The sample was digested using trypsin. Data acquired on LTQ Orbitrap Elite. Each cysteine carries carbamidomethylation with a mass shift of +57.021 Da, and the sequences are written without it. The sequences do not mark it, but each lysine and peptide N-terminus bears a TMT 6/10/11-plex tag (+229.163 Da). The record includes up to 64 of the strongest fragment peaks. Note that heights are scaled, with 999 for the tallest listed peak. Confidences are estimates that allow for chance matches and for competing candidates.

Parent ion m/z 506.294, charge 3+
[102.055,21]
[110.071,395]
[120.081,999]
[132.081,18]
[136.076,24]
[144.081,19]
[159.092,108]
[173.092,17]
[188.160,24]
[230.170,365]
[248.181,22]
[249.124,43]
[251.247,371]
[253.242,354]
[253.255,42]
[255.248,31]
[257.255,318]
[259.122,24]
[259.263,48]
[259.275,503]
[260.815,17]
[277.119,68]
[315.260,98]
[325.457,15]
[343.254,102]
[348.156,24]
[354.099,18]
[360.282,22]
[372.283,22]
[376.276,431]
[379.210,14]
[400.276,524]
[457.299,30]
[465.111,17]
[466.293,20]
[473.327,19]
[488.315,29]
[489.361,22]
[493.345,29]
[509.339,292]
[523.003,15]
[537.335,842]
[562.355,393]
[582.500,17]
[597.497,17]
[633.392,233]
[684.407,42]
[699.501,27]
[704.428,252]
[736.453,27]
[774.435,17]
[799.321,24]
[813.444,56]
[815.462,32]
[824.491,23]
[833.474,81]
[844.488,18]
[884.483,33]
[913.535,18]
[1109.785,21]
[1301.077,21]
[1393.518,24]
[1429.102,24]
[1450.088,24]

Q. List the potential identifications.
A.
* IGHFEAAWK | very strong, 99%

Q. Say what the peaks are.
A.
102.06 immonium E
110.07 immonium H
120.08 immonium F
159.09 immonium W
230.17 intact tag
249.12 internal FE-CO
277.12 internal FE
315.26 a1+
343.25 b1+
348.16 internal FEA
372.28 a2+
376.28 y1+
400.28 b2+
509.34 a3+
537.34 b3+
562.36 y2+
633.39 y3+
684.41 b4+
704.43 y4+
813.44 b5+
815.46 y5-H2O+
833.47 y5+
884.48 b6+

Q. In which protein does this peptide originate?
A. Uncharacterized protein (MGAL_10B074170, A0A8B6G3A9), residues 60 to 68.